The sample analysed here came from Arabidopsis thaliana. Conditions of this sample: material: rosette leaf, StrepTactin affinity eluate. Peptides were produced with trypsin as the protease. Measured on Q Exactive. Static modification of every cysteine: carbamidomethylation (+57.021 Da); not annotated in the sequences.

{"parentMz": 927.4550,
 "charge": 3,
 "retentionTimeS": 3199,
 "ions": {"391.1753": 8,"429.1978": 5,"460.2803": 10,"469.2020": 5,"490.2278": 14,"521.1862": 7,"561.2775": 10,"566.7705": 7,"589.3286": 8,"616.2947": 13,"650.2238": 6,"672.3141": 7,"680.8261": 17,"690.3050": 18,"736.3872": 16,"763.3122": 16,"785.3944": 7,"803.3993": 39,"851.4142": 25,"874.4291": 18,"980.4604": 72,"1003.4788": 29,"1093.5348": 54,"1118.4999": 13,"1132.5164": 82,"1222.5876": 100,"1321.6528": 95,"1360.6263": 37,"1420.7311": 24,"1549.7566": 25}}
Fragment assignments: 460.2803 y4+, 589.3286 y5+ +E, 736.3872 y6+ +F, 851.4142 y7+ +D, 980.4604 y8+ +E, 1093.5348 y9+ +I, 1222.5876 y10+ +E, 1321.6528 y11+ +V, 1420.7311 y12+ +V, 1549.7566 y13+ +E, 490.2278 b5+, 561.2775 b6+ +A, 690.3050 b7+ +E, 803.3993 b8+ +I, 874.4291 b9+ +A, 1003.4788 b10+ +E, 1132.5164 b11+ +E, 1360.6263 b13+ +VE, 672.3141 b7-H2O+, 785.3944 b8-H2O+, 429.1978 int. AEEV, 521.1862 int. EDFE
Ranking:
* AATM[+15.9949]VAEIAEEVEVVEIEDFEELAK 99%
Modifications: oxidation on M4; Molecular formula: C121H194N26O46S; Monoisotopic mass: 2779.3361 Da; Precursor mass error: +2.5 ppm; Share of listed intensity explained: 89%; Backbone bonds with an ion: 17 of 24; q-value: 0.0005